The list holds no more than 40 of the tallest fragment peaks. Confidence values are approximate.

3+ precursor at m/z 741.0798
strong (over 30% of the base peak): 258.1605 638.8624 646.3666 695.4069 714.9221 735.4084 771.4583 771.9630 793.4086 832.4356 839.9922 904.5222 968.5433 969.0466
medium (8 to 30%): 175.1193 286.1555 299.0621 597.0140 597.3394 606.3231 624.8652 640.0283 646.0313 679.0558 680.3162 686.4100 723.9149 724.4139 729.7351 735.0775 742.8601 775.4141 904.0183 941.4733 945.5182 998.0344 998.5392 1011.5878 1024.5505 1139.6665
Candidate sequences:
1. WVEQHLGPQFVERIILTR [highly likely, 90%]
PTMs: none
Chemical formula: C103H161N29O26
Precursor mass error: +0.4 ppm
Taxon: Homo sapiens
Residues whose order the peaks leave open: P8-T17
Interpreted peaks: y1 at 175.1193 | a2 at 258.1605 | b2 at 286.1555 | y16 3+ at 646.0313 | y17 3+ at 679.0558 | b5 at 680.3162 | y11 2+ at 686.4100 | y12 2+ at 714.9221 | p-H2O 3+ at 735.0775 | p-NH3 3+ at 735.4084 | y13 2+ at 771.4583 | y13 2+ isotope at 771.9630 | y14 2+ at 839.9922 | y15 2+ at 904.0183 | y15 2+ isotope at 904.5222 | y16 2+ at 968.5433 | y16 2+ isotope at 969.0466

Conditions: The sample is from Homo sapiens. Protein cleavage by trypsin. For these spectra the fragmentation method was HCD.